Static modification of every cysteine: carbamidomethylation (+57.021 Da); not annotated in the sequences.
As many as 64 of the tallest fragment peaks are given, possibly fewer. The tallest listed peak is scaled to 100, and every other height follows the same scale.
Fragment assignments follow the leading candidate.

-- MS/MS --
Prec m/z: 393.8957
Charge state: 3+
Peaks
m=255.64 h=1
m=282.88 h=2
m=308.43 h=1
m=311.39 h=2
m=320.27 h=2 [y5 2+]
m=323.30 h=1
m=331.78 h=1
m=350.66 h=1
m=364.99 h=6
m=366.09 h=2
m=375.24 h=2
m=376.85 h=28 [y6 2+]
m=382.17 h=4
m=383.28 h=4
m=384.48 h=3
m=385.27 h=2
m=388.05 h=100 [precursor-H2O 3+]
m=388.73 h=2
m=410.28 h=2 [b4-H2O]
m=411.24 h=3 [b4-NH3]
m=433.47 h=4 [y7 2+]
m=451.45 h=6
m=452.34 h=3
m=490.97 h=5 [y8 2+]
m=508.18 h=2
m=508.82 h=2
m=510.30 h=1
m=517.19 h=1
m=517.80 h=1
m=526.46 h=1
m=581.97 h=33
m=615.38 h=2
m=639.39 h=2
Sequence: QADIIEHLIK, almost certain, 99%
Chemical formula: C53H90N14O16; Error: -0.6 ppm; Backbone bonds with an ion: 4 of 9; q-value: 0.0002; Precursor neutral mass: 1178.665 Da; Stretches of unproven order: Q1-A2, E6-K10

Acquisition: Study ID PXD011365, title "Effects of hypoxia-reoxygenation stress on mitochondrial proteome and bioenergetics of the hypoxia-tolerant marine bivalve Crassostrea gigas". In terms of species, the sample is from Magallana gigas. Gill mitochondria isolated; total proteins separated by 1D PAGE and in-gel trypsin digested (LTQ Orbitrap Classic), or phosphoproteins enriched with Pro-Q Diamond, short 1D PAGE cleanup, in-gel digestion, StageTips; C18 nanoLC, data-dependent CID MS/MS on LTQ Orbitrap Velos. Conditions of this sample: material: gill mitochondria; extract: phosphoprotein-enriched mitochondrial proteins. Digestion of the proteins employed trypsin. Low-resolution MS/MS; allow 0.5 m/z on fragment masses.